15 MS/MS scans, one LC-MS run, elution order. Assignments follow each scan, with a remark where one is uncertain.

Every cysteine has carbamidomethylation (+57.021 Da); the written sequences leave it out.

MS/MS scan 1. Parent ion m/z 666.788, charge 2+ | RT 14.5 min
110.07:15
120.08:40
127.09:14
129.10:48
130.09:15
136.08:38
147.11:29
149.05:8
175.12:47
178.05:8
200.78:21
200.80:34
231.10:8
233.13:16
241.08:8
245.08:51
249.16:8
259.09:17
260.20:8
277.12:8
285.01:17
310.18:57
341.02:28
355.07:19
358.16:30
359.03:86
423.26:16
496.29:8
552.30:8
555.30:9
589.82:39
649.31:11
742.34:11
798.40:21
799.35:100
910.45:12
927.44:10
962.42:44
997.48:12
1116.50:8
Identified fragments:
136.08  imm(Y)
175.12  y1
742.34  y6
799.35  y7
962.42  y8
1116.50  y10
Assignment: ESGPYGSYSTER
Reliability: good
Other possibilities: none
Protein match: Protein anoxia up-regulated-like isoform X2 (LOC113218812, A0A7M7MKK1)

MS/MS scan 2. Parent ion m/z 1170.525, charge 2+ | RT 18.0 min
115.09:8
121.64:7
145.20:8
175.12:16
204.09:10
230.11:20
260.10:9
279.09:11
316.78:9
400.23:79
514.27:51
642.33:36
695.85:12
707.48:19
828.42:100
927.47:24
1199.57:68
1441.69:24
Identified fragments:
175.12  y1
400.23  y3
514.27  y4
642.33  y5
828.42  y6
927.47  y7
1199.57  y10
1441.69  y12
Assignment: GNDGGQGQGQNQGSQVWQNPQR
Reliability: good
Other possibilities: none
Protein match: Large proline-rich protein BAG6 (LOC408889, A0A7M7L5F7)

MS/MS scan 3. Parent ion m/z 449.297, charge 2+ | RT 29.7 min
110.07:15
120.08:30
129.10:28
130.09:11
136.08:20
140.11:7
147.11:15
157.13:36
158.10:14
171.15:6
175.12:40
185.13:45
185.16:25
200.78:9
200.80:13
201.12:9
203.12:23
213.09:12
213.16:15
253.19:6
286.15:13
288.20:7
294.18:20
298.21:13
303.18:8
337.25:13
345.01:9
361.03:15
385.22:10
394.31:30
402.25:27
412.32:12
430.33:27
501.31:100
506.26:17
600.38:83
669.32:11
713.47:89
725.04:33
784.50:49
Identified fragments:
157.13  a2
175.12  y1
185.13  b2
185.16  LV-CO internal
213.16  LV internal
286.15  y2-NH3
298.21  b3
303.18  y2
385.22  y3-NH3
402.25  y3
501.31  y4
600.38  y5
713.47  y6
784.50  y7
Assignment: LALVVVQR
Reliability: firm
Other possibilities: none
Protein match: Myosin heavy chain, muscle isoform X13 (LOC409843, A0A7M7IMM0)

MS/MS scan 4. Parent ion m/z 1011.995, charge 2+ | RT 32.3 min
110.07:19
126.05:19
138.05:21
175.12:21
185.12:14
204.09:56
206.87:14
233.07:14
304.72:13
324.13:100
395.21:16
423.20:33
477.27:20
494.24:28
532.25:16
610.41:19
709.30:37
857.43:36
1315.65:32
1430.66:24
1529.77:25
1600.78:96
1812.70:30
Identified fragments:
110.07  imm(H)
175.12  y1
324.13  b3
423.20  b4
494.24  b5
1315.65  y11
1430.66  y12
1529.77  y13
1600.78  y14
Assignment: DAHVAVDSENLQLQQAER
Reliability: good
Other possibilities: none
Protein match: Antifreeze protein Maxi (102654146, A0A7M7H625)

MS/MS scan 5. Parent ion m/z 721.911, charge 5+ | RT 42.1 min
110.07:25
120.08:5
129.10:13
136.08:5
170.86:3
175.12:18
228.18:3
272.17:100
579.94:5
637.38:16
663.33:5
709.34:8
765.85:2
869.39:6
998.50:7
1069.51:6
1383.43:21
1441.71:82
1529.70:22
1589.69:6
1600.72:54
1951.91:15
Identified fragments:
110.07  imm(H)
175.12  y1
272.17  y2
579.94  b18+++
869.39  b18++
1529.70  b16
1600.72  b17
1951.91  b20
Assignment: RRGDEEAASGVGAGSEAHITPGDEDEEDHDEDPR
Reliability: tentative
Other possibilities: none

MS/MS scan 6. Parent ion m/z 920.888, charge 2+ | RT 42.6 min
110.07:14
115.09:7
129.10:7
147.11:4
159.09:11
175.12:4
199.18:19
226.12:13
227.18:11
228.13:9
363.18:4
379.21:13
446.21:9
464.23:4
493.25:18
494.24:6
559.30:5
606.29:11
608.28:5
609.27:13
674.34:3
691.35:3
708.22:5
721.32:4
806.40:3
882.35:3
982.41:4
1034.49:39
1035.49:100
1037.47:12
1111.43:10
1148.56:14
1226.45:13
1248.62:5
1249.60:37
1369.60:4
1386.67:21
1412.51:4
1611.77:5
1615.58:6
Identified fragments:
129.10  y1-H2O
147.11  y1
159.09  imm(W)
199.18  a2
227.18  b2
606.29  y5
721.32  y6
982.41  y8
1111.43  y9
1226.45  y10
Assignment: ILSDWDETCDGCIEK
Reliability: firm
Other possibilities: none
Protein match: Mesencephalic astrocyte-derived neurotrophic factor homolog (552645, A0A7M7RB56)
Likely co-fragmented peptide: INPQHTIPTIDDNGFR/2 at m/z 919.46, with y1 175.12, b2 228.13, y3 379.21, y4 493.25, y5 608.28, b6 691.35, y9 1034.49, y11 1248.62

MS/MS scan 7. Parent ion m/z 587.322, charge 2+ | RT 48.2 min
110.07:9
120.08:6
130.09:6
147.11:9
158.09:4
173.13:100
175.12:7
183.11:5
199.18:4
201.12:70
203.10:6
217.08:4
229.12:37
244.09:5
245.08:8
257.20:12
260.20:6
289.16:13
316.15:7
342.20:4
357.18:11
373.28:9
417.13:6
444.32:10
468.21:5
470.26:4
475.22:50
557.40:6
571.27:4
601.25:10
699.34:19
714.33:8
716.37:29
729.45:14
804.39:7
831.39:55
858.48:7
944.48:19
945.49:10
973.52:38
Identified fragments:
130.09  y1-NH3
147.11  y1
173.13  a2
183.11  b2-H2O
201.12  b2
217.08  DE-CO internal
245.08  DE internal
260.20  y2
316.15  b3
357.18  GDIA internal
373.28  y3
417.13  DEGD internal
444.32  y4
557.40  y5
729.45  y7
858.48  y8
973.52  y9
Assignment: SLDEGDIALLK
Reliability: firm
Other possibilities: none
Protein match: 26S proteasome regulatory subunit 7 (LOC551343, A0A7M7H7B8)
Likely co-fragmented peptide: DLLDQIGEGGR/2 at m/z 586.80, with y1 175.12, b2 229.12, y3 289.16, b3 342.20, y5 475.22, y7 716.37, y8 831.39, y9 944.48

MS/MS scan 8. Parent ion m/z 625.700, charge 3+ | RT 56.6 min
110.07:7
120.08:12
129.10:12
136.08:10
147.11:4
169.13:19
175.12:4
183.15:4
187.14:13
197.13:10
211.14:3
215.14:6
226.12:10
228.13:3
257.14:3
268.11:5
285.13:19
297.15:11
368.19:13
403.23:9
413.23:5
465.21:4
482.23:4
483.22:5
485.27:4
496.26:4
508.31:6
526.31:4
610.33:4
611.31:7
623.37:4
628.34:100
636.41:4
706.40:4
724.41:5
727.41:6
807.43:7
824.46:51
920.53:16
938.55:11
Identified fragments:
110.07  imm(H)
120.08  imm(F)
129.10  y1-H2O
147.11  y1
169.13  PV-CO internal
183.15  PI-CO internal
187.14  IT-CO internal
197.13  PV internal
211.14  PI internal
215.14  IT internal
226.12  PQ internal
257.14  a2
285.13  b2
297.15  PQA internal
368.19  PQAA internal
403.23  y4
413.23  b3
482.23  PQAAN internal
526.31  b9++
611.31  y6-NH3
623.37  b5
628.34  y6
706.40  b6-H2O
724.41  b6
727.41  y7
807.43  y8-NH3
824.46  y8
920.53  b8-H2O
938.55  b8
Assignment: FHKPITLTIPVPQAANK
Reliability: firm
Other possibilities: none

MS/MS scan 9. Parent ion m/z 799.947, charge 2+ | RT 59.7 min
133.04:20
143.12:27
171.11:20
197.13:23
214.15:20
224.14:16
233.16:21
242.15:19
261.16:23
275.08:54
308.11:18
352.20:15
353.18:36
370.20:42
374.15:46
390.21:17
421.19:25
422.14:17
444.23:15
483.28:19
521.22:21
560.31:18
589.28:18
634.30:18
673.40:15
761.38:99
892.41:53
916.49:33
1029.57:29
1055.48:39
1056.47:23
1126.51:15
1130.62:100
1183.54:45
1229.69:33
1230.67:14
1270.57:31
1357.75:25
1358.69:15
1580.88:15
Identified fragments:
214.15  a2
224.14  b2-H2O
242.15  b2
352.20  b3-H2O
353.18  b3-NH3
390.21  y3
560.31  y5
673.40  y6
916.49  y8
1029.57  y9
1130.62  y10
1229.69  y11
1357.75  y12
Assignment: QLQVTLDQLGISQR
Reliability: firm
Other possibilities: none

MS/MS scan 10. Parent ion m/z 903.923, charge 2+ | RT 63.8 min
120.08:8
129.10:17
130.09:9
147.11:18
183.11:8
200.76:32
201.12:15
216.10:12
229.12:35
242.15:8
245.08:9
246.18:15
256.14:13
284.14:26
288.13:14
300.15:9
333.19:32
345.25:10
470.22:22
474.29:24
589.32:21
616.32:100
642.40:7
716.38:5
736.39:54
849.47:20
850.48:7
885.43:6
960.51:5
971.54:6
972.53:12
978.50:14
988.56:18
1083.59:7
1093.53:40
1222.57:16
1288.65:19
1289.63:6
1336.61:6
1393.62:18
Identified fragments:
120.08  imm(F)
129.10  y1-H2O
130.09  y1-NH3
147.11  y1
201.12  a2
229.12  b2
245.08  ED internal
246.18  y2
300.15  b3
345.25  y3
474.29  y4
589.32  y5
736.39  y6
849.47  y7
960.51  y8-H2O
978.50  y8
1093.53  y9
1222.57  y10
1336.61  y11
1393.62  y12
Assignment: IDANGNEDEIFDEVVK
Reliability: firm
Other possibilities: none
Protein match: Adenylate kinase 1 (412632, A0A7M6UVQ5)

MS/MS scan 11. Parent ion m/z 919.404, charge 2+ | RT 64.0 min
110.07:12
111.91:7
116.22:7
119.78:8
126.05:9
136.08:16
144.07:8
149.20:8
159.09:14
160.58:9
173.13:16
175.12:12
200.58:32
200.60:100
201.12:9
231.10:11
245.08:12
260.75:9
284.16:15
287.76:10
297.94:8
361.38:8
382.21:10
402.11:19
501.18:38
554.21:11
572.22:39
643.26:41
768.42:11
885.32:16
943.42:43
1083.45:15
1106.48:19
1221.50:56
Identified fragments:
136.08  imm(Y)
159.09  imm(W)
173.13  a2
175.12  y1
201.12  b2
284.16  b3-H2O
943.42  y8
1106.48  y9
1221.50  y10
Assignment: SITEWDYYNSAGEFR
Reliability: good
Other possibilities: none
Protein match: Dolichyl-diphosphooligosaccharide--protein glycosyltransferase subunit STT3A (409265, A0A7M7R3G4)

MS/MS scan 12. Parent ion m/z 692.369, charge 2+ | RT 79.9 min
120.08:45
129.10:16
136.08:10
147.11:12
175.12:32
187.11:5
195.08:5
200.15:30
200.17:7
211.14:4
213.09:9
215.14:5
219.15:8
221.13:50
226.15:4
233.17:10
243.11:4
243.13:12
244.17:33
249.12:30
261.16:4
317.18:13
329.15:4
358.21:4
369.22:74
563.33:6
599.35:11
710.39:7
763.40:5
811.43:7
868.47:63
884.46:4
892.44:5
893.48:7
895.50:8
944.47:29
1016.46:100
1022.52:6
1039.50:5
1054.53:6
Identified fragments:
120.08  imm(F)
129.10  y1-H2O
147.11  y1
221.13  a2
226.15  y2-H2O
243.11  GGQ internal
244.17  y2
249.12  b2
599.35  y6
893.48  y8
1022.52  y9
Assignment: TFIEFFGGQIPK
Reliability: firm
Other possibilities: none
Protein match: STI1 domain-containing protein (LOC411171, A0A7M7IFD9)

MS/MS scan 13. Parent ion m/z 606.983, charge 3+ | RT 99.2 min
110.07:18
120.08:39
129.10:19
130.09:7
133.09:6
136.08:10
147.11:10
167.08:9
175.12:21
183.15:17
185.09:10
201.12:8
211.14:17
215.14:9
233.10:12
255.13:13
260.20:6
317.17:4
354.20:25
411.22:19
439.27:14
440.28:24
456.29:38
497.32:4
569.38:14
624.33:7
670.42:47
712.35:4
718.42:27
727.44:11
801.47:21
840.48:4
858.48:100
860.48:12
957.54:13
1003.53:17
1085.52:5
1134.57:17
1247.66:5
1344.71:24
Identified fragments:
129.10  y1-H2O
130.09  y1-NH3
147.11  y1
233.10  a2
260.20  y2
624.33  y10++
1003.53  y8
1134.57  y9
1247.66  y10
1344.71  y11
Assignment: EMITPLMSELREELK
Reliability: good
Other possibilities: none
Protein match: Apolipophorins (LOC408961, A0A7M7SQ18)

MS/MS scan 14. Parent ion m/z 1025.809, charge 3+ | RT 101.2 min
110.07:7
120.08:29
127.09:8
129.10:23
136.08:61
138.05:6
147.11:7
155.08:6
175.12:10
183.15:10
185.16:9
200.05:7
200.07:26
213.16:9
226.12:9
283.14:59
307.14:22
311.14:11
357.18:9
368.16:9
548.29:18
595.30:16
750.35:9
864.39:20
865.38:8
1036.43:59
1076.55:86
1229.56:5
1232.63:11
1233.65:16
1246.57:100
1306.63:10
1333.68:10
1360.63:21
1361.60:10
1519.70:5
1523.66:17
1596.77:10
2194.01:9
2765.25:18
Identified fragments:
120.08  imm(F)
127.09  GP-CO internal
129.10  y1-H2O
136.08  imm(Y)
147.11  y1
155.08  GP internal
283.14  a2
307.14  y2
311.14  b2
357.18  DQL internal
368.16  b3
548.29  y4
750.35  y6
864.39  y7
1036.43  y9
1229.56  y11-NH3
1246.57  y11
1360.63  y12
1523.66  y13
2194.01  y19
2765.25  y25
Assignment: YFGPSCAVNSLIDKYNPLGDNSDQLCK
Reliability: good
Other possibilities: none
Protein match: Melanotransferrin (413167, A0A7M7R699)

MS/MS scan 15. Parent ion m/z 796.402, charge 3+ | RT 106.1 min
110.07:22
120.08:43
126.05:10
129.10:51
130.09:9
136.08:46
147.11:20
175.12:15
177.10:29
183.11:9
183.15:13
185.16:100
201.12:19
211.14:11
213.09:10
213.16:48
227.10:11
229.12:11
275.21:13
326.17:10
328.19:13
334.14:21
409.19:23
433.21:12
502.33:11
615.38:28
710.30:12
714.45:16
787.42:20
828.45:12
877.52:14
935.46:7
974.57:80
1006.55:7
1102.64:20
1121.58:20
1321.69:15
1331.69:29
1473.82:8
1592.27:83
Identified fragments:
120.08  imm(F)
129.10  y1-H2O
130.09  y1-NH3
136.08  imm(Y)
147.11  y1
177.10  a2
326.17  PID internal
328.19  EVV internal
334.14  b3
433.21  b4
615.38  y5
714.45  y6
877.52  y7
1006.55  y8
1121.58  y9
Assignment: GFEVVYMTEPIDEYVVQQLK
Reliability: good
Other possibilities: none

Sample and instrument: Derived from Apis mellifera. Enzymatic digestion was performed using trypsin. Data acquired on Q Exactive.